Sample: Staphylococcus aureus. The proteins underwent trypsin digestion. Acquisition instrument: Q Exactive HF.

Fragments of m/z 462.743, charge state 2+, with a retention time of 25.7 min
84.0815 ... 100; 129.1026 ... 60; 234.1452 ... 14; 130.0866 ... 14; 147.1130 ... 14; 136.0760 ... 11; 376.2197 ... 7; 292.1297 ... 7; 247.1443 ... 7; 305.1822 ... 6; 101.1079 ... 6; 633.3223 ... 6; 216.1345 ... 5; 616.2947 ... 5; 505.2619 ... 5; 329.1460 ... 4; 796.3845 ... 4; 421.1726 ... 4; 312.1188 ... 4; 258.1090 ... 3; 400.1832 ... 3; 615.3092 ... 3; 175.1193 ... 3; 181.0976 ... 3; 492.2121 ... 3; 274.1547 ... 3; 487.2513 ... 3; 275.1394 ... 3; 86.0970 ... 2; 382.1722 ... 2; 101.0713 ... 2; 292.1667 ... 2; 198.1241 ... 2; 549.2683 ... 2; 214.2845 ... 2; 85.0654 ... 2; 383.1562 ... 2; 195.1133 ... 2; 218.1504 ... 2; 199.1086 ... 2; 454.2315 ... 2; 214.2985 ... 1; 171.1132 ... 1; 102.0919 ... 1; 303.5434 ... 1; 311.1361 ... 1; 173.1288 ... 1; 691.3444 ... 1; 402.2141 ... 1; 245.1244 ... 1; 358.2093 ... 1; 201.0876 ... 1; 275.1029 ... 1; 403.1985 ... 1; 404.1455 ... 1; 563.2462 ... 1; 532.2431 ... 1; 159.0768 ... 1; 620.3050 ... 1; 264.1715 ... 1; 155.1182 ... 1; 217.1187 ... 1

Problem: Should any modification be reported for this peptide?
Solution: Negative.

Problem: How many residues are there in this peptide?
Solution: It contains 8 residues.

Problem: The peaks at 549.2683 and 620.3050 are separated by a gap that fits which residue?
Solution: The peaks are 71.0367 apart, matching alanine (A) with residue mass 71.0371.

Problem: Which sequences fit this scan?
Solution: KYQEAASK
Assignment confidence: 0.99

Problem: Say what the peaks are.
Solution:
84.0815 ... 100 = imm K-NH3; 129.1026 ... 60 = y1-H2O; 234.1452 ... 14 = y2; 130.0866 ... 14 = y1-NH3; 147.1130 ... 14 = y1; 136.0760 ... 11 = imm Y; 376.2197 ... 7 = y4; 292.1297 ... 7 = ?; 247.1443 ... 7 = ?; 305.1822 ... 6 = y3; 101.1079 ... 6 = a1; 633.3223 ... 6 = y6; 216.1345 ... 5 = y2-H2O; 616.2947 ... 5 = y6-NH3; 505.2619 ... 5 = y5; 329.1460 ... 4 = internal QEA; 796.3845 ... 4 = y7; 421.1726 ... 4 = internal YQE; 312.1188 ... 4 = ?; 258.1090 ... 3 = ?; 400.1832 ... 3 = internal QEAA; 615.3092 ... 3 = y6-H2O; 175.1193 ... 3 = ?; 181.0976 ... 3 = ?; 492.2121 ... 3 = internal YQEA; 274.1547 ... 3 = b2-H2O; 487.2513 ... 3 = y5-H2O; 275.1394 ... 3 = b4^2+; 86.0970 ... 2 = ?; 382.1722 ... 2 = ?; 101.0713 ... 2 = imm Q; 292.1667 ... 2 = b2; 198.1241 ... 2 = ?; 549.2683 ... 2 = b4; 214.2845 ... 2 = ?; 85.0654 ... 2 = ?; 383.1562 ... 2 = ?; 195.1133 ... 2 = ?; 218.1504 ... 2 = ?; 199.1086 ... 2 = ?; 454.2315 ... 2 = prec-NH3^2+; 214.2985 ... 1 = ?; 171.1132 ... 1 = ?; 102.0919 ... 1 = ?; 303.5434 ... 1 = ?; 311.1361 ... 1 = internal QEA-H2O; 173.1288 ... 1 = ?; 691.3444 ... 1 = b6; 402.2141 ... 1 = b3-H2O; 245.1244 ... 1 = ?; 358.2093 ... 1 = y4-H2O; 201.0876 ... 1 = ?; 275.1029 ... 1 = ?; 403.1985 ... 1 = b3-NH3; 404.1455 ... 1 = ?; 563.2462 ... 1 = ?; 532.2431 ... 1 = b4-NH3; 159.0768 ... 1 = ?; 620.3050 ... 1 = b5; 264.1715 ... 1 = a2; 155.1182 ... 1 = ?; 217.1187 ... 1 = y2-NH3

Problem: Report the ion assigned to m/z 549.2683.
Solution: Ion b4 is the peak at m/z 549.2683: the first 4 residues (KYQE), charge 1+.

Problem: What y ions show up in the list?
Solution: y1, y2, y3, y4, y5, y6 and y7.

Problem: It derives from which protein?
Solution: Large ribosomal subunit protein uL1 (rplA, P66091), residues 7 to 14.

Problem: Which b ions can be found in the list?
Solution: b2, b4, b5 and b6.